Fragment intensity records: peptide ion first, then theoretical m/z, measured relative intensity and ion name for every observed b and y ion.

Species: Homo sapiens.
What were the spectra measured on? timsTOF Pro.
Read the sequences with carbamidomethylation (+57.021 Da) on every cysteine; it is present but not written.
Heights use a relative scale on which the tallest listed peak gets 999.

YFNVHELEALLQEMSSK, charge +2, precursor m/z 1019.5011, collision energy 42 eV
311.139/359 b2
425.182/702 b3
452.217/359 y4
524.250/999 b4
581.260/515 y5
661.309/827 b5
709.319/593 y6
790.352/827 b6
903.436/905 b7
1514.752/328 y13

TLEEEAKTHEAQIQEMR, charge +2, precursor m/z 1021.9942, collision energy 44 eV
344.182/464 b3
563.261/696 y4
602.267/785 b5
673.304/999 b6
676.345/731 y5
801.399/375 b7
804.403/963 y6
875.440/999 y7
902.447/892 b8
1004.483/642 y8
1039.505/428 b9
1141.542/178 y9
1168.548/482 b10
1242.590/892 y10
1441.722/767 y12

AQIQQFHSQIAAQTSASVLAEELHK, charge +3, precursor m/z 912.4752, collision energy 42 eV
284.172/447 y2
313.187/652 b3
397.256/116 y3
441.246/331 b4
470.735/158 b8++
513.285/289 y9++
526.298/394 y4
534.765/636 b9++
548.803/63 y10++
569.304/599 b5
591.307/231 b10++
592.320/531 y11++
626.825/263 b11++
642.843/258 y12++
655.341/258 y5
662.344/773 b12++
706.873/184 y13++
716.373/221 b6
726.373/999 b13++
726.378/468 y6
742.391/494 y14++
776.897/268 b14++
777.910/231 y15++
820.413/158 b15++
834.452/68 y16++
839.462/568 y7
853.432/158 b7
855.932/131 b16++
898.481/179 y17++
899.448/179 b17++
938.531/494 y8
940.464/68 b8
941.997/53 y18++
948.982/110 b18++
1010.527/131 y19++
1025.563/400 y9
1068.522/126 b9
1084.061/216 y20++
1096.600/126 y10
1148.090/184 y21++
1181.606/315 b10
1183.632/468 y11
1212.119/68 y22++
1252.643/273 b11
1268.661/221 y23++
1284.679/158 y12
1323.680/53 b12
1451.739/137 b13

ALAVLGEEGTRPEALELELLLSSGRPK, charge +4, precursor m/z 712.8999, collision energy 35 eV
244.166/513 y2
256.166/999 b3
355.234/605 b4
544.320/447 y5
631.352/131 y6
654.382/815 b7
662.349/447 b13++
727.932/526 y13++
744.436/486 y7
857.520/946 y8
970.604/263 y9
1033.584/762 y19++
1099.647/131 y10

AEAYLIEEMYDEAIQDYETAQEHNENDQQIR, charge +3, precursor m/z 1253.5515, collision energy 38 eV
272.124/611 b3
435.187/537 b4
544.320/305 y4
548.271/120 b5
577.271/999 y9++
659.347/92 y5
661.356/509 b6
705.821/222 y11++
741.340/222 y12++
773.390/92 y6
790.398/416 b7
791.864/92 y13++
856.385/102 y14++
919.441/240 b8
937.917/213 y15++
995.430/222 y16++
1050.481/314 b9
1059.460/768 y17++
1116.002/204 y18++
1151.520/259 y19++
1213.545/426 b10
1216.042/324 y20++
1273.555/721 y21++
1355.087/259 y22++
1372.089/194 b23++
1410.636/92 y11
1420.607/407 y23++
1485.128/462 y24++
1528.651/472 b13
1549.649/426 y25++
1550.654/629 b26++
1608.167/231 b27++

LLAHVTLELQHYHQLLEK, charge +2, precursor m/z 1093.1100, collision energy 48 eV
298.213/535 b3
389.239/281 y3
435.271/859 b4
502.324/520 y4
534.340/676 b5
630.382/366 y5
635.388/999 b6
748.472/661 b7
767.441/394 y6
877.514/352 b8
930.504/422 y7
990.598/619 b9
1195.622/647 y9
1308.706/155 y10
1437.749/169 y11

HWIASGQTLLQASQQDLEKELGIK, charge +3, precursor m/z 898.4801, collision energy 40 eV
260.197/640 y2
298.153/404 b5++
317.218/374 y3
324.146/999 b2
430.302/633 y4
437.230/549 b3
441.217/541 b8++
497.759/900 b9++
508.267/694 b4
522.800/663 y9++
554.301/160 b10++
559.345/359 y5
586.830/549 y10++
595.299/328 b5
618.330/610 b11++
650.859/450 y11++
652.320/76 b6
653.849/656 b12++
687.440/351 y6
694.375/374 y12++
697.365/671 b13++
729.894/404 y13++
780.379/236 b7
793.923/206 y14++
816.483/450 y7
825.423/183 b15++
850.465/328 y15++
881.426/313 b8
929.567/99 y8
939.479/351 b17++
957.531/76 y17++
994.510/160 b9
1004.000/252 b18++
1021.560/84 y18++
1044.594/389 y9
1050.071/496 y19++
1068.048/175 b19++
1093.587/168 y20++
1107.595/214 b10
1129.105/366 y21++
1132.569/313 b20++
1172.652/374 y10
1185.647/640 y22++
1189.111/381 b21++
1217.622/442 b22++
1235.653/84 b11
1278.687/412 y23++
1300.711/336 y11
1306.690/297 b12
1387.743/282 y12
1393.722/198 b13
1458.780/175 y13
1586.838/198 y14

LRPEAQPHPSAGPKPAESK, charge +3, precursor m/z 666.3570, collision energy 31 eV
234.145/221 y2
270.192/252 b2
348.195/354 b6++
363.187/102 y3
434.225/119 y4
442.745/305 y9++
465.251/442 b8++
486.261/203 y10++
496.288/164 b4
513.778/261 b9++
531.277/177 y5
534.788/999 y11++
557.294/159 b10++
567.325/296 b5
621.323/181 b12++
651.844/385 y13++
669.849/195 b13++
695.383/575 b6
733.897/168 b14++
751.392/283 y15++
756.425/119 y7
782.423/274 b15++
792.436/49 b7
813.446/416 y8
817.942/49 b16++
864.439/323 y17++
882.463/323 b17++
884.484/155 y9
929.495/354 b8
971.516/177 y10
1068.568/265 y11
1113.580/172 b10
1241.639/97 b12

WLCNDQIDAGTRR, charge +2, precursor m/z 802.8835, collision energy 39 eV
300.171/284 b2
460.201/295 b3
560.326/999 y5
675.353/272 y6
689.271/613 b5
817.330/114 b6
916.496/272 y8
930.414/284 b7

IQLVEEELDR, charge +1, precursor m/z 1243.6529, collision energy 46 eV
355.234/999 b3
454.302/673 b4
532.273/897 y4
954.514/530 b8
1069.541/204 b9

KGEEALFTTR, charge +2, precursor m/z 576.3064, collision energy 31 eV
444.209/338 b4
515.246/522 b5
524.283/722 y4
637.367/400 y5
708.404/815 y6
775.398/968 b7
837.446/768 y7
966.489/154 y8
1023.511/999 y9

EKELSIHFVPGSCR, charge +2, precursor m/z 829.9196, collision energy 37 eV
479.203/525 y4
500.271/577 b4
576.256/948 y5
675.324/628 y6
700.388/448 b6
822.393/487 y7
837.446/730 b7
959.452/128 y8
984.515/666 b8
1072.536/295 y9
1083.583/794 b9
1159.568/999 y10

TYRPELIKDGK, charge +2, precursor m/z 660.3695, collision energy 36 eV
319.161/999 y3
421.219/255 b3
447.256/265 y4
560.340/540 y5
647.315/336 b5
760.399/245 b6
802.467/601 y7
873.483/469 b7
899.520/642 y8
1001.578/347 b8
1116.605/204 b9

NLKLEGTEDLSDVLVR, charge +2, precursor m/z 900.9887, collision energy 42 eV
228.134/999 b2
274.187/466 y2
356.229/582 b3
387.271/437 y3
469.313/475 b4
486.340/892 y4
598.356/689 b5
601.367/369 y5
655.377/514 b6
688.399/601 y6
801.483/437 y7
885.468/534 b8
916.510/242 y8
1045.552/349 y9
1146.600/107 y10
1203.622/213 y11
1332.664/699 y12
1445.748/466 y13